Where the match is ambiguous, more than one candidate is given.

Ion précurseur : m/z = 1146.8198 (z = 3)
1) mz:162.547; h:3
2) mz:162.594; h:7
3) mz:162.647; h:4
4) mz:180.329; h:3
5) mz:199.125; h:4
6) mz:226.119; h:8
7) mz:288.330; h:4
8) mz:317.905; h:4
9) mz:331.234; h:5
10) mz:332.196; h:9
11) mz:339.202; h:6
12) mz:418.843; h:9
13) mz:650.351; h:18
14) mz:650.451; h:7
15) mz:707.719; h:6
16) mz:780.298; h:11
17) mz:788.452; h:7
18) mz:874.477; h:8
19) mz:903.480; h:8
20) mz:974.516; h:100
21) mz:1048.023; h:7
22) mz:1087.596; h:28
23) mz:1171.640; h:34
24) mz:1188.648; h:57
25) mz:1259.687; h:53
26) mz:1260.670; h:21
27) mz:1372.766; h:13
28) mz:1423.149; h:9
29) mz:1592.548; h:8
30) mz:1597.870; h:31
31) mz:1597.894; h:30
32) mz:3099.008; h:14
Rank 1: HS(+79.97)HMS(+79.97)S(+79.97)SGSINM(+15.99)LESPQLATLADDVTAALAK
Est. probability: 5%
Alternatives: HS(+79.97)HM(+15.99)S(+79.97)SSGS(+79.97)INMLESPQLATLADDVTAALAK - 5%; HS(+79.97)HM(+15.99)SS(+79.97)SGS(+79.97)INMLESPQLATLADDVTAALAK - 5%; HSHM(+15.99)S(+79.97)S(+79.97)SGS(+79.97)INMLESPQLATLADDVTAALAK - 5%
Same sequence; the site is what is uncertain.
Fragment assignments (best match): 226.119 internal-PQ | 331.234 y3 | 339.202 internal-PQL | 707.719 b12-H3PO4++ | 788.452 y8 | 903.480 y9 | 974.516 y10 | 1087.596 y11 | 1188.648 y12 | 1259.687 y13 | 1372.766 y14 | 1597.870 y16

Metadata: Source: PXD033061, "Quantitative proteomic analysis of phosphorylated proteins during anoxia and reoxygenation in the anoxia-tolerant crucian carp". In terms of species, the sample is from Carassius carassius. Sample conditions: material: brain; extract: phosphopeptides (TiO2 enrichment). Protease: trypsin. MS used: Q Exactive.